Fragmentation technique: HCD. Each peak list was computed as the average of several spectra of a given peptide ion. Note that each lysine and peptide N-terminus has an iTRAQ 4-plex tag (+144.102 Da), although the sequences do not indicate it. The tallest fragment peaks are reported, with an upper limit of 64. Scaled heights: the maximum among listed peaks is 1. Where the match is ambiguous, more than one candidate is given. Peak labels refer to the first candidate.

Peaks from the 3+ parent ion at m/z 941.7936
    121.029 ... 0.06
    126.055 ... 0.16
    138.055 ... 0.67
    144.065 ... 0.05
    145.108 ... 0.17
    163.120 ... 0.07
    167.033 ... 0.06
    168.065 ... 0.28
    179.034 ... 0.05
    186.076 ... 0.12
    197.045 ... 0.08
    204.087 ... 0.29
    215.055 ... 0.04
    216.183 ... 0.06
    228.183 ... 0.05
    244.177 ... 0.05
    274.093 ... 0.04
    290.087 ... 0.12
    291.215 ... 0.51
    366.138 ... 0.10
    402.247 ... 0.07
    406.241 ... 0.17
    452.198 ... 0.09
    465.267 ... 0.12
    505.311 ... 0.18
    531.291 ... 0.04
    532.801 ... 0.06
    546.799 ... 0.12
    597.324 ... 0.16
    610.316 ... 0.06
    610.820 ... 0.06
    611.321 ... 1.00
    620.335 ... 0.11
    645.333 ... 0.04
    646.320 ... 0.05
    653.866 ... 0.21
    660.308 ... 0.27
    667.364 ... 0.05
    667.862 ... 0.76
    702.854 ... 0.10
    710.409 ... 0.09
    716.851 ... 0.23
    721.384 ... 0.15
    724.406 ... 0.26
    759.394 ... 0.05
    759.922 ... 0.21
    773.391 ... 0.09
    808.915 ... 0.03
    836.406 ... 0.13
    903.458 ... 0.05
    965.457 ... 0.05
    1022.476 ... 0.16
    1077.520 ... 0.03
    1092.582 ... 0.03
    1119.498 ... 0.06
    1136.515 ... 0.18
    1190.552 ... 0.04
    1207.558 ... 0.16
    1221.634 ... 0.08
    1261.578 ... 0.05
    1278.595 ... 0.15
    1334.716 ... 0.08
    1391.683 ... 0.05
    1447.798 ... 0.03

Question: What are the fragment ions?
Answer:
ion	m/z
y1	291.215
y2	406.241
y3	505.311
y4	620.335
y5	721.384
y6	836.406
y7	965.457
y8	1022.476
y9	1136.515
y10	1207.558
y11	1278.595
y12	1391.683
b1	244.177
b3	402.247
b4	531.291
b8	1190.552
b9(2+)	660.308
b10(2+)	716.851
b11(2+)	773.391
b12(2+)	808.915
y9-17	1119.498
y11-17	1261.578
b7-98(2+)	465.267
b8-98	1092.582
b8-98(2+)	546.799
b9-98	1221.634
b9-98(2+)	611.321
b10-98	1334.716
b10-98(2+)	667.862
b11-98	1447.798
b11-98(2+)	724.406
b12-98(2+)	759.922
a1	216.183
cleaved tag	145.108

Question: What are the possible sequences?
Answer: VASEKGS[Phospho]YEIIAANGEDTDVDK [firm]